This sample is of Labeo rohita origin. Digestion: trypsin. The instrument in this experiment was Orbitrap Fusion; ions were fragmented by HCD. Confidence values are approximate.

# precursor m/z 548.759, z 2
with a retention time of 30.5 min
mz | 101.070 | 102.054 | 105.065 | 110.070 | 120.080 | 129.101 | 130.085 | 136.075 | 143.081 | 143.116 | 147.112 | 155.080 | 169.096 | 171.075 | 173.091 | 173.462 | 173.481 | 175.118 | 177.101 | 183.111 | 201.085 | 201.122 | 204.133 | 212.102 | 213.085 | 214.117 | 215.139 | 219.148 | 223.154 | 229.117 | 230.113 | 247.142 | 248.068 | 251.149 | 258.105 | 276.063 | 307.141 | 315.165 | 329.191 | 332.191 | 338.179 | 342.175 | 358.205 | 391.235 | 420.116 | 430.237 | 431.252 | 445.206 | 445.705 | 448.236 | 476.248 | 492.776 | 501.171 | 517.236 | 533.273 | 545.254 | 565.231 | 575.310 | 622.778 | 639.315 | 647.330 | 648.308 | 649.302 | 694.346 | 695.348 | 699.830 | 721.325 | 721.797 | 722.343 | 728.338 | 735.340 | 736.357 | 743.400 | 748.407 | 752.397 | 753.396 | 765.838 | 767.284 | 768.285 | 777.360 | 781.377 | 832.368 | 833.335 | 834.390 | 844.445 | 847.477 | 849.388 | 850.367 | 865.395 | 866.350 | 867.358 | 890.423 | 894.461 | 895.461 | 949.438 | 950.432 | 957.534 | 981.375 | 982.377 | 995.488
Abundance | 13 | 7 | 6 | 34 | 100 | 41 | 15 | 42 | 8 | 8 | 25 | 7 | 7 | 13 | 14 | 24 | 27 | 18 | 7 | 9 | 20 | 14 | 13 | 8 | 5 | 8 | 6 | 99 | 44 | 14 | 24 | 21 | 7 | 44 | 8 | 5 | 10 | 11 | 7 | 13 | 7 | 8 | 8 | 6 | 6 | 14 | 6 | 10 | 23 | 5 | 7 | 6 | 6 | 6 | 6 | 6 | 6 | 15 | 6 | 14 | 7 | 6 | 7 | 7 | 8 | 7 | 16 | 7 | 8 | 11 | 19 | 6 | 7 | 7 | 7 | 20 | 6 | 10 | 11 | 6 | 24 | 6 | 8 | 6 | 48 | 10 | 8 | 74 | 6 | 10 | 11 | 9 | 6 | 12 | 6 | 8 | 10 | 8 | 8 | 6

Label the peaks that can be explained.
147.112 y1 +K
204.133 y2 +G
332.191 y3 +Q
575.310 y6 +GSV
735.340 y7 +C(+57.02)
850.367 y8 +D
949.438 y9 +V
247.142 b2 +FV
129.101 y1-H2O
130.085 y1-NH3
315.165 y3-NH3
833.335 y8-NH3
219.148 a2
420.116 int DC(+57.02)GS
101.070 Q immonium
120.080 F immonium

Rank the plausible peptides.
FVDC(+57.02)GSVQGK
Assignment confidence: 99%

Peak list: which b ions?
b2.

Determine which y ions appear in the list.
y1, y2, y3, y6, y7, y8 and y9.

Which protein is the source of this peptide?
NPC intracellular cholesterol transporter 2 (ROHU_030084, A0A498LSC6), residues 24 to 33.

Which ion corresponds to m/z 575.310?
Peak m/z 575.310 -> y6: the last 6 residues (GSVQGK), charge 1+.